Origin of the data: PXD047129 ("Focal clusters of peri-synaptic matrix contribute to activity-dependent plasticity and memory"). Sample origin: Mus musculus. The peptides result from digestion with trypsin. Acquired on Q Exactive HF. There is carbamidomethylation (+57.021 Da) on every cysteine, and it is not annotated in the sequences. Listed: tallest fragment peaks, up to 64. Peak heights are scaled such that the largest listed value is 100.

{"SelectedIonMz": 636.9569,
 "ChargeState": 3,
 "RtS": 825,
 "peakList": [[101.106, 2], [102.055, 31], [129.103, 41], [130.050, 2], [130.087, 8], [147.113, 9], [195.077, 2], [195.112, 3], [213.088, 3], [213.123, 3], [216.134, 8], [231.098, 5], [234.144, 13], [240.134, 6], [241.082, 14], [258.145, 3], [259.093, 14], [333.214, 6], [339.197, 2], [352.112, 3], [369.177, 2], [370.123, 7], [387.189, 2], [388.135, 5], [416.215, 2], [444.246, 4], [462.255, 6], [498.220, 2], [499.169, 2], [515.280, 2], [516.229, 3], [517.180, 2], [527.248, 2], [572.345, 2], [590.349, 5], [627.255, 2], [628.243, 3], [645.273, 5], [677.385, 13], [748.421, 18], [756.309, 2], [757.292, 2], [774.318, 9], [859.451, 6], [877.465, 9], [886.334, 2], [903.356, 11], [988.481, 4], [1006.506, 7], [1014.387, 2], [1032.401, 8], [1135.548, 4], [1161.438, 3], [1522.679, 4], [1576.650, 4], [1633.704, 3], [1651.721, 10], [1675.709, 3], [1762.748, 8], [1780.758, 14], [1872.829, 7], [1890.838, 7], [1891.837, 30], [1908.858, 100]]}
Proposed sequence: KEEEEEEEEASKEVSK
Estimated probability: 0.99
Formula: C77H125N19O37 | Theoretical neutral mass: 1907.8484 Da | Mass error: +0.3 ppm | Intensity explained: 87% | Bonds covered: 15 of 15 | Protein match: Alpha-internexin (Ina, P46660) | Location: 448-463 | Precursor neutral mass: 1907.849 Da | Residues the ladder does not order: none
Fragment annotation: 147.113 [y1]; 234.144 [y2]; 333.214 [y3]; 462.255 [y4]; 590.349 [y5]; 677.385 [y6]; 339.197 [y6^2+]; 748.421 [y7]; 877.465 [y8]; 1006.506 [y9]; 1135.548 [y10]; 1522.679 [y13]; 1651.721 [y14]; 1780.758 [y15]; 258.145 [b2]; 387.189 [b3]; 516.229 [b4]; 645.273 [b5]; 774.318 [b6]; 903.356 [b7]; 1032.401 [b8]; 1161.438 [b9]; 1576.650 [b13]; 1675.709 [b14]; 1762.748 [b15]; 129.103 [y1-18]; 130.087 [y1-17]; 216.134 [y2-18]; 444.246 [y4-18]; 572.345 [y5-18]; 859.451 [y8-18]; 1633.704 [y14-18]; 240.134 [b2-18]; 369.177 [b3-18]; 498.220 [b4-18]; 627.255 [b5-18]; 628.243 [b5-17]; 756.309 [b6-18]; 757.292 [b6-17]; 886.334 [b7-17]; 1014.387 [b8-18]; 101.106 [a1]; 1908.858 [parent]; 231.098 [int. EE-28]; 241.082 [int. EE-18]; 259.093 [int. EE]; 370.123 [int. EEE-18]; 388.135 [int. EEE]; 416.215 [int. EASK]; 517.180 [int. EEEE]; 102.055 [E immonium]